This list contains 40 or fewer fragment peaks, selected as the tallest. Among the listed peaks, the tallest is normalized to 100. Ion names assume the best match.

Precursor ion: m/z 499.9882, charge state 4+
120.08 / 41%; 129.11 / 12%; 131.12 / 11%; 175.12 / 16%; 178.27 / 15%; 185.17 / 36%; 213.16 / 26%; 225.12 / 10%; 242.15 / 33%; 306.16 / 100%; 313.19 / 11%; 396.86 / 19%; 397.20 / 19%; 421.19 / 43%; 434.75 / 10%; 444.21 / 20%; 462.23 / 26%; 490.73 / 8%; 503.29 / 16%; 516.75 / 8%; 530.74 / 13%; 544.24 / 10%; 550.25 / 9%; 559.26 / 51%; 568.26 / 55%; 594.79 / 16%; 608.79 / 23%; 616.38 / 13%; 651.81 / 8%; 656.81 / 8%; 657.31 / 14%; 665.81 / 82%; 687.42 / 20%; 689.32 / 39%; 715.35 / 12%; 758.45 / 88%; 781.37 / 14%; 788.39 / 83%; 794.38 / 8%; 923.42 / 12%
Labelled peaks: 120.08 = imm(F); 175.12 = y1; 306.16 = y2; 313.19 = internal VNV; 421.19 = y3; 444.21 = b11^3; 530.74 = b8^2; 544.24 = b4; 550.25 = y4-H2O; 559.26 = b9^2; 568.26 = y4; 608.79 = b10^2; 656.81 = b11-H2O^2; 665.81 = b11^2; 715.35 = b12^2; 781.37 = y6; 794.38 = b6; 923.42 = b7
Assignment: EREEIHEHGVNVFDMR
Confidence: 99%
Modifications: none
Molecular formula: C84H129N27O28S
Share of listed intensity explained: 50%
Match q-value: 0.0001
From protein: Arginase (argI, Q2K3I8)
Residues: 186-201
Species: Rhizobium etli
Measured neutral mass: 1995.924 Da

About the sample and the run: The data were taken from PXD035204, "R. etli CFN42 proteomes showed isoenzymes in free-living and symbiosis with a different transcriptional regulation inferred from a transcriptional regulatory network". Organism: Rhizobium etli CFN 42. Protein digestion was performed with trypsin. MS instrument: LTQ | fragmentation: HCD.